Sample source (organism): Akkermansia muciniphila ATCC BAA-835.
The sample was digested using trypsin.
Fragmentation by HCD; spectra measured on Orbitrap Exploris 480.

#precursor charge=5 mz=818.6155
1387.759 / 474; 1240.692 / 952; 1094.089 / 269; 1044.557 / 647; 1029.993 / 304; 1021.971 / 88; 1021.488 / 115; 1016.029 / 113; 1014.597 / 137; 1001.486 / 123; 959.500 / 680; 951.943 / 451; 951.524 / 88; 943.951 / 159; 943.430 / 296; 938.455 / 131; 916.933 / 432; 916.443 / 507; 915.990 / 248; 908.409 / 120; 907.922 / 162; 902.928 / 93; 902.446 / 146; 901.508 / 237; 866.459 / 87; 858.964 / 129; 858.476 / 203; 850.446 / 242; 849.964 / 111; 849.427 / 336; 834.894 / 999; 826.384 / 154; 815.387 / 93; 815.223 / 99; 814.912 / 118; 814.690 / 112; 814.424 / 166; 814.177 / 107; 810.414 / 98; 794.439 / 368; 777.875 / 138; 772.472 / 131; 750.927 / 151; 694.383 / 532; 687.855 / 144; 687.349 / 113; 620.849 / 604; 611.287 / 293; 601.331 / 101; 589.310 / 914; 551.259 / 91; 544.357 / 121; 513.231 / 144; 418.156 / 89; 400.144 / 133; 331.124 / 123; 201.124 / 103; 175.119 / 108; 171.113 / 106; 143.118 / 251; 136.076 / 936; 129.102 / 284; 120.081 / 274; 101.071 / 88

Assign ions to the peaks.
175.119 (y1+) | 544.357 (y4+) | 772.472 (y6+) | 901.508 (y7+) | 1014.597 (y8+) | 1240.692 (y10+) | 620.849 (y10++) | 1387.759 (y11+) | 694.383 (y11++) | 750.927 (y12++) | 794.439 (y13++) | 858.476 (y14++) | 915.990 (y15++) | 959.500 (y16++) | 1044.557 (y18++) | 1094.089 (y19++) | 589.310 (b5+) | 849.427 (b7+) | 777.875 (b14++) | 834.894 (b15++) | 611.287 (b16+++) | 951.943 (b17++) | 1001.486 (b18++) | 1029.993 (b19++) | 849.964 (y14-NH3++) | 826.384 (b15-NH3++) | 907.922 (b16-NH3++) | 943.430 (b17-NH3++) | 143.118 (int. GL-CO) | 171.113 (int. GL) | 201.124 (int. IS) | 331.124 (int. SDQ) | 418.156 (int. SDQS) | 101.071 (Q immonium) | 120.081 (F immonium) | 136.076 (Y immonium)

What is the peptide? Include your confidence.
DFRGLPYKSFDGNGNYAVGISDQSIFPEIELDQIKR (99%)